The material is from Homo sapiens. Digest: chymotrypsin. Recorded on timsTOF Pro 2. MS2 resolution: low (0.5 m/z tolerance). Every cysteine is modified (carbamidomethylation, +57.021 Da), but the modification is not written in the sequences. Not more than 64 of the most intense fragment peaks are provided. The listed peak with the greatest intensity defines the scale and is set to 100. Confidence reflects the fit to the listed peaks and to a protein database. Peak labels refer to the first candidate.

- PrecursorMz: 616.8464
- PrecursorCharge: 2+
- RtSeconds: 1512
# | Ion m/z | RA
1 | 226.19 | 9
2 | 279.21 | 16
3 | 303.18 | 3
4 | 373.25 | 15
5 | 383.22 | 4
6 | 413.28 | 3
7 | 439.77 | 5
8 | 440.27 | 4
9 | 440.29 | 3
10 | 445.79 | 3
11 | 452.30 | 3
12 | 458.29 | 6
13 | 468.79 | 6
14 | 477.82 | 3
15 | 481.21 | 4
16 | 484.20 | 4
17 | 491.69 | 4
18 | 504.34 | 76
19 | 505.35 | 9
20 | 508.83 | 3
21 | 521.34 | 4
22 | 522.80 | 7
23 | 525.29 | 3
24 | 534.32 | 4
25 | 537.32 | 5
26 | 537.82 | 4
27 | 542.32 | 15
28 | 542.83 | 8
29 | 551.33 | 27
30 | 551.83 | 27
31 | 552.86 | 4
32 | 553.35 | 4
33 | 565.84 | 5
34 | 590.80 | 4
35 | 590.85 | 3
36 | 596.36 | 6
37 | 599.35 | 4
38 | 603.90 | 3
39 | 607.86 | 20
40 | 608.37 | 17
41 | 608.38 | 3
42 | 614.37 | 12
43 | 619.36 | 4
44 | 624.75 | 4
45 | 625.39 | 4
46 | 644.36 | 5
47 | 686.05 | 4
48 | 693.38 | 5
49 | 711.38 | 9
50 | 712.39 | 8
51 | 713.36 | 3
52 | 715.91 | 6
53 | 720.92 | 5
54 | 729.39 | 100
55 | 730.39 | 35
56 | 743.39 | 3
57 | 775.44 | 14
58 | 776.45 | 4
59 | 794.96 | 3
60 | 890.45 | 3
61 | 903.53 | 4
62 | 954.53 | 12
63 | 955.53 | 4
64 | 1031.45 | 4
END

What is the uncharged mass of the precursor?
Neutral mass: 1231.678 Da; formula: (m/z − 1.00728) × 2.

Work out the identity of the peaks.
y2 279.21 | b4-H2O 440.27 | y8++ 452.30 | b4 458.29 | y4 504.34 | y4 13C 505.35 | y9++ 508.83 | b10++ 551.33 | b6-H2O 596.36 | precursor-H2O++ 607.86 | b6 614.37 | y5 619.36 | b7-H2O 711.38 | b7 729.39 | b7 13C 730.39 | y7 775.44 | y7 13C 776.45 | y8 903.53 | b9 954.53 | b9 13C 955.53

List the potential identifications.
- ESLKGVDPKFL	99%

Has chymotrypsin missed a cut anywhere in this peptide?
Yes; the enzyme missed 2, after L3 and F10.

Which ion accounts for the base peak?
Identity of m/z 729.39: b7 - the first 7 residues (ESLKGVD), charge 1+.

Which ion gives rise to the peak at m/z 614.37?
For m/z 614.37, the assignment is b6: the first 6 residues (ESLKGV), charge 1+.